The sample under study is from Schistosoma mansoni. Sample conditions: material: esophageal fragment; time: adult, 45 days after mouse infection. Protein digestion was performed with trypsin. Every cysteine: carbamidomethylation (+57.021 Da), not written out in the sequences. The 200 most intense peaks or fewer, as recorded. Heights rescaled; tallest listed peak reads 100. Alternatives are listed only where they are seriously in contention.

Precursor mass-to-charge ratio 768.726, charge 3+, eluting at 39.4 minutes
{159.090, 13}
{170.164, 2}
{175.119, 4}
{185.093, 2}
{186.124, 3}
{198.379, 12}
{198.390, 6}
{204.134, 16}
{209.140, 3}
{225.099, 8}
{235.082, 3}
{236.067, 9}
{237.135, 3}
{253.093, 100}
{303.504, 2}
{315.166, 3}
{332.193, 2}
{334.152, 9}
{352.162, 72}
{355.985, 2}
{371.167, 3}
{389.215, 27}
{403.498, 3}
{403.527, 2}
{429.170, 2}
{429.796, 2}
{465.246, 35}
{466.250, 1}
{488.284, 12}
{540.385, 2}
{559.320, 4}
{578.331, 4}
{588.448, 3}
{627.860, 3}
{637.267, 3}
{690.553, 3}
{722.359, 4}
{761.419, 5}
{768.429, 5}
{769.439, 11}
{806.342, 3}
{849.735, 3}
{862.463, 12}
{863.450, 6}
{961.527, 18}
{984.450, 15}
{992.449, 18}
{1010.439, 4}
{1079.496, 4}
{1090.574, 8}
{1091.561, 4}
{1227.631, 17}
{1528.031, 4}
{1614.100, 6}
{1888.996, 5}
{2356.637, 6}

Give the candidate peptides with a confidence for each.
1. DHVLLGGGQEAHEVTTTAVGQGK | almost certain

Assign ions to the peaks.
186.124 → y(2)-18
204.134 → y(2)
209.140 → internal HV-28
225.099 → a(2)
235.082 → b(2)-18
237.135 → internal HV
253.093 → b(2)
315.166 → y(3)-17
332.193 → y(3)
334.152 → b(3)-18
352.162 → b(3)
389.215 → y(4)
465.246 → b(4)
466.250 → b(4) iso1
488.284 → y(5)
559.320 → y(6)
578.331 → b(5)
761.419 → y(8)
862.463 → y(9)
961.527 → y(10)
1090.574 → y(11)
1227.631 → y(12)

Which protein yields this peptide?
Eukaryotic translation initiation factor 3 subunit I (A0A3Q0KBV4), residues 243 to 265.

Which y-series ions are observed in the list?
y2, y3, y4, y5, y6, y8, y9, y10, y11 and y12.